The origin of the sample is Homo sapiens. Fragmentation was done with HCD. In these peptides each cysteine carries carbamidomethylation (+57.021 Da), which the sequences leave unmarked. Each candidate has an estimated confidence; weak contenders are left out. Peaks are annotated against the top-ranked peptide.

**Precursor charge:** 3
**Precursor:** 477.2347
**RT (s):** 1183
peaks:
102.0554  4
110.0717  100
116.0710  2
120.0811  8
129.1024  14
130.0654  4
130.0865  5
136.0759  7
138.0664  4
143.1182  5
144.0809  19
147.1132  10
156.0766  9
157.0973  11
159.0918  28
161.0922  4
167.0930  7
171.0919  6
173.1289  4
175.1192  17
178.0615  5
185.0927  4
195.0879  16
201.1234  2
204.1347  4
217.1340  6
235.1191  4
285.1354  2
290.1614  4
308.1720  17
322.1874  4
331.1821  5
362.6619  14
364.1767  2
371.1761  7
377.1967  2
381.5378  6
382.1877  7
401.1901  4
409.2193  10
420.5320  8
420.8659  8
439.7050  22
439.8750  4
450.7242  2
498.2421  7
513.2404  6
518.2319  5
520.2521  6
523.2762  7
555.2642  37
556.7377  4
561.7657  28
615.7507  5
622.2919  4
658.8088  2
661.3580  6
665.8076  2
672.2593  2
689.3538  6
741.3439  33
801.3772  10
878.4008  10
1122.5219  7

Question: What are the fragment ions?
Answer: 175.1192 y1, 498.2421 y4, 555.2642 y5, 741.3439 y6, 371.1761 y6 2+, 878.4008 y7, 439.7050 y7 2+, 513.2404 y8 2+, 1122.5219 y9, 561.7657 y9 2+, 420.5320 y10 3+, 658.8088 y11 2+, 308.1720 b3, 689.3538 b6, 362.6619 y6-NH3 2+, 290.1614 b3-H2O, 143.1182 a2, 661.3580 a6, 167.0930 int. GH-CO, 195.0879 int. GH, 235.1191 int. HP, 285.1354 int. FH, 382.1877 int. HPF, 102.0554 immonium E, 110.0717 immonium H, 120.0811 immonium F, 159.0918 immonium W, 420.8659 y10 3+ isotope

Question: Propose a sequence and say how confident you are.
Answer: LGHPFHWGGHER
Estimated probability: 99%